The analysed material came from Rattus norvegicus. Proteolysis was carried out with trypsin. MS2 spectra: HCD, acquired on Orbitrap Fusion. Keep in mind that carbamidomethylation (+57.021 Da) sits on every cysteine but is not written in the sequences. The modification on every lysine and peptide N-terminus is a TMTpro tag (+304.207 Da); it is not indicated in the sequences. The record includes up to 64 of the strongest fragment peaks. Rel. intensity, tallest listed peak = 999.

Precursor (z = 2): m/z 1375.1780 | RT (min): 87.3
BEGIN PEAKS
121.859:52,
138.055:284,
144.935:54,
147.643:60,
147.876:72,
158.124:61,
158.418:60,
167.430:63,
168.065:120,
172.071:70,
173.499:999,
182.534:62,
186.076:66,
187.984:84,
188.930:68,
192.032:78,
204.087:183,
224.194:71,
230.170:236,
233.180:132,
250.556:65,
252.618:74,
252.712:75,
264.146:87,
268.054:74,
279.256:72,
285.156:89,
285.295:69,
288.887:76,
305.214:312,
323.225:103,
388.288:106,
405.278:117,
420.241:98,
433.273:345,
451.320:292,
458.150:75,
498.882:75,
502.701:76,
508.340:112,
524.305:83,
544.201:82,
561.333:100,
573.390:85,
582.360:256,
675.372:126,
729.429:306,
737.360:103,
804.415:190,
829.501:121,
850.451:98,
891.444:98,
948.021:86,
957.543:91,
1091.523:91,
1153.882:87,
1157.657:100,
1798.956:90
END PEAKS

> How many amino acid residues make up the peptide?
Length: 18 residues.

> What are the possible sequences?
QQNESAEDEQELSEVFMK
Reliability: 0.99

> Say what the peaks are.
tag ion 305.21
a1 405.28
b1 433.27
y1 451.32
b2 561.33
y2 582.36
b3 675.37
y3 729.43
b4 804.42
b5 891.44
y5 957.54
b7 1091.52
y7 1157.66

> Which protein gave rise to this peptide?
RNA polymerase II subunit D (Polr2d, D4A259), residues 46 to 63.

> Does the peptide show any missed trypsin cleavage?
Zero missed sites.